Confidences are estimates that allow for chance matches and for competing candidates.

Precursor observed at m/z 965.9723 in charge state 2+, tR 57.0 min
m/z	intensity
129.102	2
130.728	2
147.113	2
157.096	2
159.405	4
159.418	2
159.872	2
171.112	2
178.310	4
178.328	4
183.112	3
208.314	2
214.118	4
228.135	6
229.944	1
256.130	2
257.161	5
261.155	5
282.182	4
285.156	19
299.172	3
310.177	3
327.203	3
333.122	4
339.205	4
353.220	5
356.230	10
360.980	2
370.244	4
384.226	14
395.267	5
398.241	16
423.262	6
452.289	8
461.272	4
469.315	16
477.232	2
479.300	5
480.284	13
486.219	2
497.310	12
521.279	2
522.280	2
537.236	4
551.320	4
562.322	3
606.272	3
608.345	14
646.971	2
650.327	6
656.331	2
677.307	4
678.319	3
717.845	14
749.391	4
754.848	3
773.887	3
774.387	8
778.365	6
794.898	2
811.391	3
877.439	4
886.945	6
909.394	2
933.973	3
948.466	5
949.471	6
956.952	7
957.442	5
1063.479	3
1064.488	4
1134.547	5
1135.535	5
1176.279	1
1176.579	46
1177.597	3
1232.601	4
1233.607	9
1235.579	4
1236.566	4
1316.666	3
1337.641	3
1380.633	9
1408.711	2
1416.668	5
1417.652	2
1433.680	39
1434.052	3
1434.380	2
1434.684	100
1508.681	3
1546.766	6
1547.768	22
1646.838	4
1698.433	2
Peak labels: 147.11 (y1) | 261.16 (y2) | 461.27 (y4) | 562.32 (y5) | 1176.58 (y11) | 1380.63 (y13) | 1508.68 (y15) | 754.85 (y15^2+) | 811.39 (y16^2+) | 310.18 (b3) | 423.26 (b4) | 480.28 (b5) | 551.32 (b6) | 608.35 (b7) | 129.10 (y1-H2O) | 1433.68 (y14-H2O) | 183.11 (a2) | 282.18 (a3) | 395.27 (a4) | 452.29 (a5) | 933.97 (parent-CH4SO^2+) | 299.17 (internal LGAG) | 333.12 (internal GAGM[+15.9949])
Candidates, best first:
* [-17.0265]-QVVLGAGM[+15.9949]PESTEATTVNK (confidence 99%)
Modifications: cyclisation to pyroglutamate on the N-terminus and oxidation on M8
Monoisotopic mass: 1929.9354 Da
Precursor mass error: -2.7 ppm
Residues whose order the peaks leave open: Q1-V3, P9-A14, T16-V17

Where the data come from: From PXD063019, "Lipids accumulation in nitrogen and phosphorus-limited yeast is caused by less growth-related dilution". The study's record names Yarrowia lipolytica and Rhodotorula toruloides. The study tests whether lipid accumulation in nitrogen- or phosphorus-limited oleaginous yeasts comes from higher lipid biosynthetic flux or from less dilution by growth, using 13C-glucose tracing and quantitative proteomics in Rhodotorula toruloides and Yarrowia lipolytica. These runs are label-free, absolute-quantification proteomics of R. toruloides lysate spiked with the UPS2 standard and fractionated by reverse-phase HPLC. Conditions of this sample: strain: IFO0880; material: cells; method: label-free data-dependent acquisition, Orbitrap Fusion Lumos. Digestion: trypsin. Frag. method: HCD.